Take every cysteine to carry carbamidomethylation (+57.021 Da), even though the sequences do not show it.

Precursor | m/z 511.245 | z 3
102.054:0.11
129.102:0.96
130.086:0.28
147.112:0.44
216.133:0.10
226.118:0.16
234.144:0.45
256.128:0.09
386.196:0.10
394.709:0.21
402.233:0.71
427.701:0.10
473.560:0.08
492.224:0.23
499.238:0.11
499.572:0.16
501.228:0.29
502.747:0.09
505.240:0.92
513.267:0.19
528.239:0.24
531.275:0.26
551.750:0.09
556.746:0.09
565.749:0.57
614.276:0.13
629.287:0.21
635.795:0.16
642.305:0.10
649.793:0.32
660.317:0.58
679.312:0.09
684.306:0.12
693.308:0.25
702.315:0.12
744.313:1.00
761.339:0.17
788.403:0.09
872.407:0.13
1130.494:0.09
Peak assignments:
m/z 744.313: b6
m/z 129.102: y1-H2O
m/z 505.240: p-H2O^3+
m/z 402.233: y4
m/z 660.317: y6
m/z 565.749: b9^2+
m/z 234.144: y2
m/z 147.112: y1
m/z 649.793: b11^2+
m/z 501.228: b8^2+
m/z 130.086: y1-NH3
m/z 531.275: y5
m/z 693.308: b12^2+
m/z 528.239: b4
m/z 492.224: b8-H2O^2+
m/z 629.287: b5
m/z 394.709: y7^2+
m/z 513.267: y5-H2O
m/z 872.407: b7
m/z 614.276: b10^2+
m/z 684.306: b12-H2O^2+
m/z 102.054: immonium E
m/z 386.196: y7-NH3^2+
m/z 216.133: y2-H2O
m/z 427.701: b7-H2O^2+
m/z 642.305: y6-H2O
m/z 502.747: y9^2+
m/z 556.746: b9-H2O^2+
m/z 1130.494: b9
m/z 256.128: int. PAS
m/z 473.560: y12^3+
Ranking:
1. [Acetyl]-AREETDKEEPASK | 99%
Molecular formula: C62H102N18O27 | Calculated monoisotopic mass: 1530.7162 Da | Intensity explained: 89% | Cleavages seen: 10 of 12 | Organism: Homo sapiens | Precursor neutral mass: 1530.713 Da | Residues the ladder does not order: R2-E4

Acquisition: Source species: Homo sapiens. Digestion of the proteins employed trypsin. Fragmentation = HCD.